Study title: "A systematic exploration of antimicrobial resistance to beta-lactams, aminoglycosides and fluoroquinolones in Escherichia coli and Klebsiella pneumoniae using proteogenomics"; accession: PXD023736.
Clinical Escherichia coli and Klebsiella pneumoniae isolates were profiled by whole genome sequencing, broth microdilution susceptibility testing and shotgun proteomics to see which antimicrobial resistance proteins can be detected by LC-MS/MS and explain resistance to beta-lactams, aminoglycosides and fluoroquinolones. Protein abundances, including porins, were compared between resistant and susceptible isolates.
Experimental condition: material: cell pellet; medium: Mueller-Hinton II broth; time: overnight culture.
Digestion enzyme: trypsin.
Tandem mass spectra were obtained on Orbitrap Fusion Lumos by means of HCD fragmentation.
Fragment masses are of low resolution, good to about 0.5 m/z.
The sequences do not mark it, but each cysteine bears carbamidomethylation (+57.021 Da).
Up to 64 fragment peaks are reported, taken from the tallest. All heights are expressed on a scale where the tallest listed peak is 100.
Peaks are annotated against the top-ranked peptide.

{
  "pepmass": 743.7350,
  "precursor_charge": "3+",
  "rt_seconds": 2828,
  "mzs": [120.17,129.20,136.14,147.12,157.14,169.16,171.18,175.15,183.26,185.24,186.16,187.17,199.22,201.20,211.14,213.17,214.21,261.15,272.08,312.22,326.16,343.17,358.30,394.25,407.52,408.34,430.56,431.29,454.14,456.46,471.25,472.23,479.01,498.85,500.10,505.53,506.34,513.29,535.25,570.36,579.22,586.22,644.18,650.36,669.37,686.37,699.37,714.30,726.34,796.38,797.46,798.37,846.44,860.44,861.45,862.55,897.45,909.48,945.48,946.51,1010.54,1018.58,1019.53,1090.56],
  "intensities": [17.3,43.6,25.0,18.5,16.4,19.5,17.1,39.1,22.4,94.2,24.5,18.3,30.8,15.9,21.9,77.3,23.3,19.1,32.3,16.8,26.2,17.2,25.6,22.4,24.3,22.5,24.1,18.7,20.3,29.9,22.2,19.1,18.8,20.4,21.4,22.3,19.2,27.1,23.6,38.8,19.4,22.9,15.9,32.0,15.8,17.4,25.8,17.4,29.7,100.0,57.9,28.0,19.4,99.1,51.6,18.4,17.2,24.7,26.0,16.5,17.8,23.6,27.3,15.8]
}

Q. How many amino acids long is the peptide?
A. Residues: 20.

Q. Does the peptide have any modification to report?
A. Affirmative: oxidation on M11 and oxidation on M18.

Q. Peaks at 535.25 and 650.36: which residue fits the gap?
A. The peaks are 115.11 apart, matching aspartate (D) with residue mass 115.03.

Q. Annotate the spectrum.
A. y1 (147.12), y4 (535.25), y5 (650.36), y7 (860.44), b2 (213.17), b3 (312.22), b6 (669.37), b7 (726.34), b9 (897.45), b10 (1010.54), b11++ (579.22), y1-H2O (129.20), b11-H2O++ (570.36), a2 (185.24), a5 (513.29), y7 13C (861.45)

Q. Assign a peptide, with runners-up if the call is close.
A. VLVNDKGGNLM(ox)VLPLDQM(ox)LK
Est. probability: 0.99

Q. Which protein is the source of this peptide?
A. Protein HflK (hflK, P0ABC8), residues 341 to 360.

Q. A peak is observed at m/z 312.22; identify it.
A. The ion observed at m/z 312.22 is b3. It represents the first 3 residues (VLV), charge 1+.